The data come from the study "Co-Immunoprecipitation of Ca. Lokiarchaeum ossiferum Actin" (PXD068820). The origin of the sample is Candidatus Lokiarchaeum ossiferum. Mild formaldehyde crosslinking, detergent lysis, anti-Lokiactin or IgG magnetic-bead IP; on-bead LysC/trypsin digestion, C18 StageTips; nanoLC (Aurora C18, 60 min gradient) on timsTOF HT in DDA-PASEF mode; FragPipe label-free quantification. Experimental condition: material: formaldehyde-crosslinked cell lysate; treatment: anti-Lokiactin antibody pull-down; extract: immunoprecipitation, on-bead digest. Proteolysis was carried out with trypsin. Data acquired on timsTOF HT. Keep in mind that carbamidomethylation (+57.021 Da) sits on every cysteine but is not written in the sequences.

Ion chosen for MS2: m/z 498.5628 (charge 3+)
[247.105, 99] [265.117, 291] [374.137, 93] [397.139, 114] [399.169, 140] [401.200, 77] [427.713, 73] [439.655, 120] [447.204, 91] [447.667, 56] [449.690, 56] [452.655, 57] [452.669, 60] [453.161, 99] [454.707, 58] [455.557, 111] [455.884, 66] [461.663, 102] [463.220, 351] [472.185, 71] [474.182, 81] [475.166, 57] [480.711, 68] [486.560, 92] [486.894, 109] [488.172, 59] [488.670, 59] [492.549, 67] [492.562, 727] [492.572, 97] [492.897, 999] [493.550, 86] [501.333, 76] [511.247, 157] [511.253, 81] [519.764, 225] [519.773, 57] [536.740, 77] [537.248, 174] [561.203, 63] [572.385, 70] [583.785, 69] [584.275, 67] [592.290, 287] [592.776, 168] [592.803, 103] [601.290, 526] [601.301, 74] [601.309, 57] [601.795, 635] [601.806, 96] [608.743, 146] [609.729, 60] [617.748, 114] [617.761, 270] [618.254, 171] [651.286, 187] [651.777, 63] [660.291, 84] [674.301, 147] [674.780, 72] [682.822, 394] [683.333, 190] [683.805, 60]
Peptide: EYYIGEEALQLK with a calcium ion in place of two protons (+37.947 Da); the site is not settled, 85%
Species: Candidatus Lokiarchaeum
Precursor neutral mass: 1492.667 Da
Peak assignments: [(501.333, "y4"), (572.385, "y5"), (463.220, "y8 2+"), (519.764, "y9 2+"), (601.290, "y10 2+"), (401.200, "y10 3+"), (682.822, "y11 2+"), (454.707, "y8-NH3 2+"), (511.247, "y9-NH3 2+"), (592.290, "y10-H2O 2+"), (592.776, "y10-NH3 2+"), (674.301, "y11-NH3 2+"), (265.117, "a2"), (492.562, "parent-H2O 3+"), (492.897, "parent-NH3 3+"), (601.795, "y10 2+ isotope")]